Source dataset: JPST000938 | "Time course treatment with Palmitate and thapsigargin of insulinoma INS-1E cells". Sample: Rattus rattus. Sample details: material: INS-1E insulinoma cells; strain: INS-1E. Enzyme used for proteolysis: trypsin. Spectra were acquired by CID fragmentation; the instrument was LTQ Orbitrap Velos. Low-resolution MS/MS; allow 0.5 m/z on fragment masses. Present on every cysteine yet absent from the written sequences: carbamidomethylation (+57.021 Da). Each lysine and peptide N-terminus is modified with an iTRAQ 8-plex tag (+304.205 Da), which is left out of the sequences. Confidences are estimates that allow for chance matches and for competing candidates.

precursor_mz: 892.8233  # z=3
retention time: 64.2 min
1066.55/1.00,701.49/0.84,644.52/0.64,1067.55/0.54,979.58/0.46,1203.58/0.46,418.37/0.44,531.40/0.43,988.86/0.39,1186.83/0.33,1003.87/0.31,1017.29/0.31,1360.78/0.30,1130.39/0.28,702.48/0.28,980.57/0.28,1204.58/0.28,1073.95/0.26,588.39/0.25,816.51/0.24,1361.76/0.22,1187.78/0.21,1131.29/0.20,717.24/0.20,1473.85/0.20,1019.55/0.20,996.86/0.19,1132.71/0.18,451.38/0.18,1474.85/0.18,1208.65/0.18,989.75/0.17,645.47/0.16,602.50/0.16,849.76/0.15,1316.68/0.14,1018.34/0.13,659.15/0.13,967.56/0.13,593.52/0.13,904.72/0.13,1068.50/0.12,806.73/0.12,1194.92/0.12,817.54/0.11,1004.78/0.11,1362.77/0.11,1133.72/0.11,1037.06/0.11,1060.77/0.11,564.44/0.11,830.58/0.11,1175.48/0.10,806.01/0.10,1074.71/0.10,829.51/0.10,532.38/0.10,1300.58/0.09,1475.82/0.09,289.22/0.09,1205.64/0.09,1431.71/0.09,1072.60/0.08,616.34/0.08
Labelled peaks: 289.22 (y2 +NR), 531.40 (y4 +IE), 588.39 (y5 +G), 701.49 (y6 +L), 816.51 (y7 +D), 979.58 (y8 +Y), 1066.55 (y9 +S), 1203.58 (y10 +H), 602.50 (y10^2), 1316.68 (y11 +L), 659.15 (y11^2), 1431.71 (y12 +D), 1017.29 (y17^2), 644.52 (b3 +LIL), 904.72 (b5 +PY), 1003.87 (b6 +V), 1132.71 (b7 +E), 1360.78 (b9 +LD), 1473.85 (b10 +L), 806.01 (b11^2 +H), 849.76 (b12^2 +S), 988.86 (b14^2 +YD), 1194.92 (b18^2), 593.52 (y10-H2O^2), 418.37 (b1 or y3), 1073.95 (b16^2 or y18^2), 1130.39 (b17^2 or y19^2), 532.38 (y4 13C), 645.47 (b3 13C), 702.48 (y6 13C), 817.54 (y7 13C), 980.57 (y8 13C), 1004.78 (b6 13C), 1067.55 (y9 13C), 1133.72 (b7 13C), 1204.58 (y10 13C), 1361.76 (b9 13C), 1474.85 (b10 13C)
Best match: LILPYVELDLHSYDLGIENR - very strong, 99%
Formula: C116[13C]7H194N29[15N]O36
Calculated monoisotopic mass: 2675.4477 Da
Precursor mass error: +0.1 ppm
Matched intensity: 74%
Cleavages seen: 14 of 19
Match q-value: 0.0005
Source protein: Isocitrate dehydrogenase [NADP] cytoplasmic (Idh1, P41562)
Neutral mass: 2675.448 Da
Residues the ladder does not order: L1-L3, P4-Y5, I17-E18, N19-R20